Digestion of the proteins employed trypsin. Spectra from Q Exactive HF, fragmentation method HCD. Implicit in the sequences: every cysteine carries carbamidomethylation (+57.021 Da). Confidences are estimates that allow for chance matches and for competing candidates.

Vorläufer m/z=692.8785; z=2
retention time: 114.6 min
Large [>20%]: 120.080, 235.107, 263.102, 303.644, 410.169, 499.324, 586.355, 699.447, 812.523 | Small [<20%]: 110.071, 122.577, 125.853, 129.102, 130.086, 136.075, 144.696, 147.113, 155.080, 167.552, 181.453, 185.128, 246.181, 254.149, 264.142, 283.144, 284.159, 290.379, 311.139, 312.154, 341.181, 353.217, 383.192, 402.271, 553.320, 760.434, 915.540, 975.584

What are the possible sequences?
DFFYIISPGVVK (confidence 99%)

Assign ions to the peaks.
immonium F at 120.080, a2 at 235.107, b2 at 263.102, y5 at 499.324, b3 at 410.169, y6 at 586.355, y8 at 812.523, immonium Y at 136.075, int(FY-28) at 283.144, y1-18 at 129.102, int(PGV) at 254.149, y2 at 246.181, y9 at 975.584, y1-17 at 130.086, int(PGVV) at 353.217, int(SPGV) at 341.181, int(FY) at 311.139, y1 at 147.113, y4 at 402.271, y10-17^2 at 553.320, int(PG) at 155.080

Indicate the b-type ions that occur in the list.
b2 and b3.

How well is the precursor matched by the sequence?
The theoretical value, m/z 692.8792, yields a relative error of -1.0 ppm.

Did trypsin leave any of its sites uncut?
Count: 0.

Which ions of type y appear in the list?
y1, y2, y4, y5, y6, y8 and y9.